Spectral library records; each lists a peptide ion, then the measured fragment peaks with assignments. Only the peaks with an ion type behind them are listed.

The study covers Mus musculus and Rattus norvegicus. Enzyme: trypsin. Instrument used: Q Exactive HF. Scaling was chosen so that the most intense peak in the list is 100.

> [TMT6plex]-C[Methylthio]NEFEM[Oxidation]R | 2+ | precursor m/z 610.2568
m/z:112.086 | ab:3 | ion:immonium R-NH3
m/z:120.080 | ab:14 | ion:immonium F
m/z:158.092 | ab:5 | ion:y1-NH3
m/z:175.118 | ab:13 | ion:y1
m/z:230.169 | ab:40 | ion:tag ion
m/z:258.154 | ab:16 | ion:y2-CH4SO
m/z:379.166 | ab:5 | ion:b1
m/z:493.206 | ab:6 | ion:b2
m/z:578.257 | ab:100 | ion:prec-CH4SO^2
m/z:594.253 | ab:7 | ion:a3
m/z:622.249 | ab:11 | ion:b3
m/z:741.322 | ab:3 | ion:a4
m/z:769.317 | ab:6 | ion:b4
m/z:870.360 | ab:5 | ion:a5
m/z:898.361 | ab:12 | ion:b5
Confidence in the match: 99%

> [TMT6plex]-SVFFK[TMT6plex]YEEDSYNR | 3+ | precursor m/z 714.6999
m/z:112.086 | ab:10 | ion:immonium R-NH3
m/z:120.080 | ab:32 | ion:immonium F
m/z:136.075 | ab:67 | ion:immonium Y
m/z:158.091 | ab:4 | ion:y1-NH3
m/z:175.118 | ab:33 | ion:y1
m/z:230.169 | ab:100 | ion:tag ion
m/z:272.134 | ab:27 | ion:y2-NH3
m/z:289.205 | ab:21 | ion:a1
m/z:317.200 | ab:49 | ion:b1
m/z:388.272 | ab:9 | ion:a2
m/z:416.269 | ab:36 | ion:b2
m/z:534.333 | ab:36 | ion:b5^2
m/z:539.254 | ab:89 | ion:y4
m/z:563.336 | ab:10 | ion:b3
m/z:654.283 | ab:6 | ion:y5
m/z:680.386 | ab:24 | ion:b7^2
m/z:709.025 | ab:30 | ion:prec-NH3^3
m/z:710.403 | ab:11 | ion:b4
m/z:744.910 | ab:6 | ion:b8^2
m/z:802.420 | ab:57 | ion:b9^2
m/z:836.926 | ab:8 | ion:b10-H2O^2
m/z:845.936 | ab:21 | ion:b10^2
m/z:863.908 | ab:7 | ion:y11^2
m/z:927.468 | ab:11 | ion:b11^2
Confidence in the match: 99%

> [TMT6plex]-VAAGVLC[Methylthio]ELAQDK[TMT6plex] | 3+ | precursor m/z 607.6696
m/z:230.169 | ab:100 | ion:tag ion
m/z:279.045 | ab:10 | ion:C[Methylthio]E internal
m/z:301.242 | ab:13 | ion:a1
m/z:329.237 | ab:26 | ion:b1
m/z:376.273 | ab:82 | ion:y1
m/z:400.272 | ab:18 | ion:b2
m/z:471.310 | ab:22 | ion:b3
m/z:491.300 | ab:31 | ion:y2
m/z:528.331 | ab:69 | ion:b4
m/z:599.404 | ab:18 | ion:a5
m/z:602.327 | ab:15 | ion:y3-NH3
m/z:619.358 | ab:37 | ion:y3
m/z:627.399 | ab:74 | ion:b5
m/z:690.394 | ab:32 | ion:y4
m/z:740.482 | ab:46 | ion:b6
m/z:889.481 | ab:12 | ion:b7
m/z:1018.520 | ab:37 | ion:b8
Confidence in the match: 99%

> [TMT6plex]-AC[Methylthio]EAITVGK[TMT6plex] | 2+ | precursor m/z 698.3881
m/z:230.169 | ab:100 | ion:tag ion
m/z:273.211 | ab:25 | ion:a1
m/z:301.206 | ab:30 | ion:b1
m/z:376.273 | ab:16 | ion:y1
m/z:422.207 | ab:5 | ion:a2
m/z:433.295 | ab:16 | ion:y2
m/z:450.202 | ab:10 | ion:b2
m/z:532.363 | ab:4 | ion:y3
m/z:551.252 | ab:13 | ion:a3
m/z:579.244 | ab:31 | ion:b3
m/z:622.287 | ab:4 | ion:a4
m/z:633.412 | ab:15 | ion:y4
m/z:650.281 | ab:18 | ion:b4
m/z:746.494 | ab:3 | ion:y5
m/z:763.367 | ab:10 | ion:b5
m/z:817.536 | ab:9 | ion:y6
Confidence in the match: 99%

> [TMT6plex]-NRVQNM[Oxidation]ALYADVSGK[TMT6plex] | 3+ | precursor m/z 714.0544
m/z:136.075 | ab:29 | ion:immonium Y
m/z:230.169 | ab:71 | ion:tag ion
m/z:364.222 | ab:8 | ion:b4^2
m/z:376.273 | ab:16 | ion:y1
m/z:421.244 | ab:19 | ion:b5^2
m/z:433.294 | ab:27 | ion:y2
m/z:483.285 | ab:15 | ion:b2-NH3
m/z:520.326 | ab:53 | ion:y3
m/z:530.278 | ab:9 | ion:b7^2
m/z:582.351 | ab:11 | ion:b3-NH3
m/z:586.821 | ab:16 | ion:b8^2
m/z:619.392 | ab:33 | ion:y4
m/z:668.352 | ab:12 | ion:b9^2
m/z:692.721 | ab:100 | ion:prec-CH4SO^3
m/z:734.421 | ab:22 | ion:y5
m/z:761.384 | ab:25 | ion:b11^2
m/z:805.458 | ab:21 | ion:y6
m/z:968.512 | ab:17 | ion:y7
Confidence in the match: 99%